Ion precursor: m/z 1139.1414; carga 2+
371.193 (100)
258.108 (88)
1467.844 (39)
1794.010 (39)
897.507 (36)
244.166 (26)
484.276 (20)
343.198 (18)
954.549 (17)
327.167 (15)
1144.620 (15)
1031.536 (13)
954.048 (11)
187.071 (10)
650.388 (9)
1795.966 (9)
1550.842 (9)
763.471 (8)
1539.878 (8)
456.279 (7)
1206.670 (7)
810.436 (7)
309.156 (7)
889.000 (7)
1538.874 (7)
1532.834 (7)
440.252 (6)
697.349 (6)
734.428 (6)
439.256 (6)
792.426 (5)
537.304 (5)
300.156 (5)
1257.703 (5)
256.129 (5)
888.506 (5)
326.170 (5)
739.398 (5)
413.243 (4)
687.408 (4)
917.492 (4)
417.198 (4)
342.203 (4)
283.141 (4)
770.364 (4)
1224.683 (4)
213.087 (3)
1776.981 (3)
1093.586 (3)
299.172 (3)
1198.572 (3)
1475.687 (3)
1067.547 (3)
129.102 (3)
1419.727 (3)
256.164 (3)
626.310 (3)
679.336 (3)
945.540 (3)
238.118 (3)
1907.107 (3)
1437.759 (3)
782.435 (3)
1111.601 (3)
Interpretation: DAAILPGTAPLIINTEQTTIPK, 99%
Calculated mass: 2276.2628 Da | Mass error: +2.4 ppm | Intensity explained: 79% | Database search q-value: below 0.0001
Fragment assignments: y1-H2O 129.102, b2 187.071, internal PGT-H2O 238.118, y2 244.166, internal PGT 256.129, internal AAI 256.164, b3 258.108, internal PGTA 327.167, a4 343.198, b4 371.193, internal TTIP 413.243, a5 456.279, b5 484.276, internal PGTAPL 537.304, y6 687.408, y13^2 734.428, b8 739.398, b9-H2O 792.426, b9 810.436, y17-H2O^2 888.506, y17-NH3^2 889.000, y17^2 897.507, y8 917.492, y18-NH3^2 945.540, y18^2 954.048, y18^2 isotope 954.549, y9 1031.536, y10 1144.620, y11 1257.703, y13 1467.844, y14 1538.874, y14 isotope 1539.878, y17-NH3 1776.981, y17 1794.010

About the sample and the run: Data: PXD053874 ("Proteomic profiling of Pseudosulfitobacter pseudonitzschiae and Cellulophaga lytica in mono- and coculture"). Species in the dataset: Cellulophaga lytica and Pseudosulfitobacter pseudonitzschiae. Proteins were digested with trypsin. Peptides were fragmented with HCD and the spectra were recorded on Orbitrap Exploris 480.